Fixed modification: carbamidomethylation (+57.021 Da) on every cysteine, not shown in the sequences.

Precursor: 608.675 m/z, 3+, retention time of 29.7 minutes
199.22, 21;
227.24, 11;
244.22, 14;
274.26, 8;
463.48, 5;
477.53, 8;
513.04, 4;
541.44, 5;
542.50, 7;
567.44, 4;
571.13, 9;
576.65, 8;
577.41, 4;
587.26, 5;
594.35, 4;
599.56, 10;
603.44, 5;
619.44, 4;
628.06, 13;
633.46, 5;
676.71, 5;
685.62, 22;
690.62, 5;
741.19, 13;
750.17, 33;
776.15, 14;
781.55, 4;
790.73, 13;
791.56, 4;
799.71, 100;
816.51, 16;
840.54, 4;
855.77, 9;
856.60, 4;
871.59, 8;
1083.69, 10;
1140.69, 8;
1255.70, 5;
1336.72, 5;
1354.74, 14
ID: LIVEDNGPGLTKE(+14.02)SLPK - likely, 80%; LIVEDNGPGLTK(+14.02)ESLPK - unlikely, 10%; anything else - unlikely, 10%
The fragments leave the site open.
Neutral mass: 1823.003 Da
Assigned peaks (best match): 799.71: y15++, 750.17: y14++, 685.62: y13++, 199.22: a2+, 816.51: y7+, 244.22: y2+, 628.06: y12++, 790.73: y15-H2O++ or b15++, 227.24: b2+, 1083.69: y10+, 855.77: y16++, 571.13: y11++ or y16+++, 1140.69: y11+, 542.50: y10++, 587.26: y5+

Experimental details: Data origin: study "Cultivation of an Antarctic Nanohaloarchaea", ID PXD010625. Conditions of this sample: run type: fraction series; organism: Candidatus Nanohaloarchaeum antarcticus with Halorubrum lacusprofundi (enrichment co-culture); material: cells (whole cell protein extract); extract: SDS-PAGE gel slice, in-gel trypsin digest; fraction: gel slice 95-175 kDa. Proteins were proteolysed with trypsin. The peptides were measured on Orbitrap Fusion Lumos. Fragment tolerance: 0.5 m/z.